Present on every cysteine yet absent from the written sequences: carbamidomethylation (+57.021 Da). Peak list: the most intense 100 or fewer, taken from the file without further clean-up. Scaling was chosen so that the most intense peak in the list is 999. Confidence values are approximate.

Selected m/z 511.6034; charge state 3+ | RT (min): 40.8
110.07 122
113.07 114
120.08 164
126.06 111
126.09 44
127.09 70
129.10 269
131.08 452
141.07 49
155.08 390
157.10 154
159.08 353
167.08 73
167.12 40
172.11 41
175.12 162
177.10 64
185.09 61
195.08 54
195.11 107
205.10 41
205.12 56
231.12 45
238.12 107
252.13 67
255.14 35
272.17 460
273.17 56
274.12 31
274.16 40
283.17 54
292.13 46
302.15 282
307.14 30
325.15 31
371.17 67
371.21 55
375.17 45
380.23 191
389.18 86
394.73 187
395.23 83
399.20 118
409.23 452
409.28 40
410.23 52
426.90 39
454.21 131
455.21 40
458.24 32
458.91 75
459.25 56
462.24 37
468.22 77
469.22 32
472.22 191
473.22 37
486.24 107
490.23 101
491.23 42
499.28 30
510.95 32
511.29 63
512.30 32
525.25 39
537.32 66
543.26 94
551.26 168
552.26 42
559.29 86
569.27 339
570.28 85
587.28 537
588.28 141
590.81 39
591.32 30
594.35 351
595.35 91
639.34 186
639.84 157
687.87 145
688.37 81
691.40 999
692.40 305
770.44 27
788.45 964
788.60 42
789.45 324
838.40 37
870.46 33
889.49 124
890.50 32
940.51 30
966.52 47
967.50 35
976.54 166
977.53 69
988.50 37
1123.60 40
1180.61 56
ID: ASPPGFSTPPGKHPR [99%]
Modified residues: none
Molecular formula: C69H105N21O19
Precursor error: -0.8 ppm
Backbone bonds with an ion: 13 of 14
Taxon: Leishmania tarentolae
Measured neutral mass: 1531.788 Da
Residues the ladder does not order: A1-S2
Marked peaks: 110.07 [immonium H] | 120.08 [immonium F] | 127.09 [PG-CO internal] | 131.08 [a2] | 141.07 [b2-H2O] | 155.08 [PG internal] | 157.10 [SP-CO internal] | 159.08 [b2] | 167.08 [SP-H2O internal] | 167.12 [PP-CO internal] | 175.12 [y1] | 177.10 [GF-CO internal] | 185.09 [SP internal] | 195.11 [PP internal] | 205.10 [GF internal] | 205.12 [y3 2+] | 238.12 [b3-H2O] | 252.13 [PPG internal] | 255.14 [y2-NH3] | 272.17 [y2] | 273.17 [y2 13C] | 274.12 [GFS-H2O internal] | 283.17 [PGK internal] | 292.13 [GFS internal] | 302.15 [PGF internal] | 380.23 [PPGK internal] | 389.18 [PGFS internal] | 394.73 [y7 2+] | 395.23 [y7 2+ 13C] | 399.20 [PPGF internal] | 409.23 [y3] | 410.23 [y3 13C] | 458.91 [y13 3+] | 459.25 [y13 3+ 13C] | 486.24 [PPGFS internal] | 490.23 [PGFST internal] | 491.23 [PGFST internal 13C] | 537.32 [y4] | 587.28 [PPGFST internal] | 588.28 [PPGFST internal 13C] | 590.81 [y11 2+] | 591.32 [y11 2+ 13C] | 594.35 [y5] | 595.35 [y5 13C] | 639.34 [y12 2+] | 639.84 [y12 2+ 13C] | 687.87 [y13 2+] | 688.37 [y13 2+ 13C] | 691.40 [y6] | 692.40 [y6 13C] | 788.45 [y7] | 789.45 [y7 13C] | 889.49 [y8] | 890.50 [y8 13C] | 976.54 [y9] | 1123.60 [y10] | 1180.61 [y11]

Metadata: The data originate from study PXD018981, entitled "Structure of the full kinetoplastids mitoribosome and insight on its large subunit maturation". The study covers Leishmania tarentolae and Trypanosoma cruzi cruzi. The protease here was trypsin. Acquired on Q Exactive with HCD.